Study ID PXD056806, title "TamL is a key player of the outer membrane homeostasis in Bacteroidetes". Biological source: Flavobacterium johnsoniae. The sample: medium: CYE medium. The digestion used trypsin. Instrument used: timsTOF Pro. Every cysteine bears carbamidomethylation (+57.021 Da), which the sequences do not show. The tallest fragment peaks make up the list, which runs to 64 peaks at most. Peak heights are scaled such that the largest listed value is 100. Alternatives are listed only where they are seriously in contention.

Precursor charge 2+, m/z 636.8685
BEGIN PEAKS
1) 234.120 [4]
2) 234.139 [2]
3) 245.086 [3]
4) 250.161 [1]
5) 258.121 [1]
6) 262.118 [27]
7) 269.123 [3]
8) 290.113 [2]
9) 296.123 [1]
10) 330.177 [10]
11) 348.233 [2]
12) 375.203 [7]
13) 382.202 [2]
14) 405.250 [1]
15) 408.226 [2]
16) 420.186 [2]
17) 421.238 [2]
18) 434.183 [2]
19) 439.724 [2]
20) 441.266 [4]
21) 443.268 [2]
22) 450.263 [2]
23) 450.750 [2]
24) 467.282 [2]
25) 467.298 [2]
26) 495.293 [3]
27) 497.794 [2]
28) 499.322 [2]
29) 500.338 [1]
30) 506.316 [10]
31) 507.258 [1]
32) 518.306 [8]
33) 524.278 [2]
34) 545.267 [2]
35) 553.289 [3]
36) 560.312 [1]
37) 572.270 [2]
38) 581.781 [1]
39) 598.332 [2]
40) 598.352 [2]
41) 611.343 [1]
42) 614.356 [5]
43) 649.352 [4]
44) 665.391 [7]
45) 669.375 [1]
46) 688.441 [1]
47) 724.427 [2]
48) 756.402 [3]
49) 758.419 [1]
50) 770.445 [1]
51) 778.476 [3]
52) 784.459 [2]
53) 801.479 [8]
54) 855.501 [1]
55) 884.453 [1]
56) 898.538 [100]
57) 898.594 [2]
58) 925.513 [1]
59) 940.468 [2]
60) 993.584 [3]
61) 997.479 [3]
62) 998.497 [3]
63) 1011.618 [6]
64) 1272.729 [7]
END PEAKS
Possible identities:
- FNLPNGLLGISK (0.90)
Modified residues: none; Molecular formula: C59H97N15O16; Calculated mass: 1271.7238 Da; Bonds covered: 4 of 11; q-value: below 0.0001; From protein: DUF3570 domain-containing protein (SAMN05444388_12510, A0A1M5W928); Residues: 352-363; Protein's organism: Flavobacterium johnsoniae; Precursor neutral mass: 1271.722 Da; Stretches of unproven order: F1-N2, N5-L7, L8-K12
Fragment ions:
BEGIN PEAKS
1) 234.120 [4] a2
2) 234.139 [2] ?
3) 245.086 [3] ?
4) 250.161 [1] ?
5) 258.121 [1] ?
6) 262.118 [27] b2
7) 269.123 [3] internal-PNG
8) 290.113 [2] ?
9) 296.123 [1] ?
10) 330.177 [10] ?
11) 348.233 [2] ?
12) 375.203 [7] b3
13) 382.202 [2] ?
14) 405.250 [1] ?
15) 408.226 [2] ?
16) 420.186 [2] ?
17) 421.238 [2] ?
18) 434.183 [2] ?
19) 439.724 [2] ?
20) 441.266 [4] ?
21) 443.268 [2] ?
22) 450.263 [2] ?
23) 450.750 [2] ?
24) 467.282 [2] ?
25) 467.298 [2] ?
26) 495.293 [3] internal-PNGLL
27) 497.794 [2] y10-NH3++
28) 499.322 [2] y5-H2O
29) 500.338 [1] ?
30) 506.316 [10] y10++
31) 507.258 [1] ?
32) 518.306 [8] ?
33) 524.278 [2] ?
34) 545.267 [2] ?
35) 553.289 [3] ?
36) 560.312 [1] ?
37) 572.270 [2] ?
38) 581.781 [1] ?
39) 598.332 [2] ?
40) 598.352 [2] ?
41) 611.343 [1] ?
42) 614.356 [5] ?
43) 649.352 [4] ?
44) 665.391 [7] ?
45) 669.375 [1] ?
46) 688.441 [1] ?
47) 724.427 [2] ?
48) 756.402 [3] b7
49) 758.419 [1] ?
50) 770.445 [1] ?
51) 778.476 [3] ?
52) 784.459 [2] y8-NH3
53) 801.479 [8] y8
54) 855.501 [1] ?
55) 884.453 [1] ?
56) 898.538 [100] y9
57) 898.594 [2] ?
58) 925.513 [1] ?
59) 940.468 [2] ?
60) 993.584 [3] ?
61) 997.479 [3] ?
62) 998.497 [3] ?
63) 1011.618 [6] y10
64) 1272.729 [7] parent
END PEAKS